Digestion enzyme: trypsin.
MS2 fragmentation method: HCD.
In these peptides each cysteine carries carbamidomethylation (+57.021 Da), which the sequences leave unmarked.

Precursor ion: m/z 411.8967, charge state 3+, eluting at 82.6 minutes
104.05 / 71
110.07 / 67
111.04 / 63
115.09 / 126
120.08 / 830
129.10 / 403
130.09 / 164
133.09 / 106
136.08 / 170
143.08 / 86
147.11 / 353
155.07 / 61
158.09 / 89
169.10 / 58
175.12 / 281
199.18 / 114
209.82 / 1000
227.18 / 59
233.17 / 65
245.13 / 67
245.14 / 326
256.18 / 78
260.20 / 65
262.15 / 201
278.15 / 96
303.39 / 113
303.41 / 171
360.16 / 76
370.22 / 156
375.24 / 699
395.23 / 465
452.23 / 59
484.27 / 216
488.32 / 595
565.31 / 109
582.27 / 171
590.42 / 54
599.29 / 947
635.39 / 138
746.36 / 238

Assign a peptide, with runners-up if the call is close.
{"RVNNDFLLSR": "99%"}

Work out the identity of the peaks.
120.08 = Imm-F; 158.09 = y1-17; 175.12 = y1; 199.18 = internal-LL-28; 227.18 = internal-LL; 245.13 = y2-17; 256.18 = b2; 262.15 = y2; 370.22 = b3; 375.24 = y3; 484.27 = b4; 488.32 = y4; 582.27 = b5-17; 599.29 = b5; 635.39 = y5; 746.36 = b6

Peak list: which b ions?
b2, b3, b4, b5 and b6.

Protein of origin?
MIP04578p (C1C5A7), residues 33 to 42; it is shared, with other genes numbering 1.